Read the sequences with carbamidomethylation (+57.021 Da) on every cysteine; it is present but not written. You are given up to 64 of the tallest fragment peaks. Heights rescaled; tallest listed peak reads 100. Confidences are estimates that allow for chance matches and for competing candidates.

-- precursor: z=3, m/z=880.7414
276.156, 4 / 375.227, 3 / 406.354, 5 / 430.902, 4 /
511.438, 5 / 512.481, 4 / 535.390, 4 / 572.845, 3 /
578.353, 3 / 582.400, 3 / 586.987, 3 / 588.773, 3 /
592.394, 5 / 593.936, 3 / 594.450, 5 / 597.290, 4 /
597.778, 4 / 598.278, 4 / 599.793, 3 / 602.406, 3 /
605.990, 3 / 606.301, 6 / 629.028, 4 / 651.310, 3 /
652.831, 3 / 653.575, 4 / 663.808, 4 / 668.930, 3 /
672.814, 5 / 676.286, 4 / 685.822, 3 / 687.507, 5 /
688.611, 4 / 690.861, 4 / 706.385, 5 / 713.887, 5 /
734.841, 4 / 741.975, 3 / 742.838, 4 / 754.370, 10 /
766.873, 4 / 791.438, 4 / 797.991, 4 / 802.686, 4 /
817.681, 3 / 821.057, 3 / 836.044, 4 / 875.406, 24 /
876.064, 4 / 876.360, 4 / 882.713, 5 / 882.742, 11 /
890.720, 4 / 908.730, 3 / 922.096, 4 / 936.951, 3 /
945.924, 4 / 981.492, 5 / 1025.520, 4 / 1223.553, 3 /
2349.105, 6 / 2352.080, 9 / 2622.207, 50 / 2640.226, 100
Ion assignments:
276.16,y2+
375.23,y3+
597.29,b11-H2O++
597.78,b11-NH3++
598.28,b11-NH3++ iso1
606.30,b11++
754.37,y6+
981.49,y8+
2349.11,y21+
2640.23,prec+
Peptide call: QYNGEGIQHLAMTTDNIYDTVEK
Match confidence: fairly confident, 90%
PTMs: none | Calculated mass: 2639.2173 Da | Backbone bonds with an ion: 6 of 22 | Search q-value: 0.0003 | Species: Caulobacter vibrioides | Measured neutral mass: 2639.202 Da

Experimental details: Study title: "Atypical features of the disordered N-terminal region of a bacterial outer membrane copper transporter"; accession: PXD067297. Organism: Caulobacter vibrioides NA1000. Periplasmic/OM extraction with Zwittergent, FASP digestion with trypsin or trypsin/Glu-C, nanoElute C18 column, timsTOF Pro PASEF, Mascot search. Recorded for this sample: strain: NA1000; medium: PYE. The protein sample was treated with trypsin for digestion. The instrument was timsTOF Pro.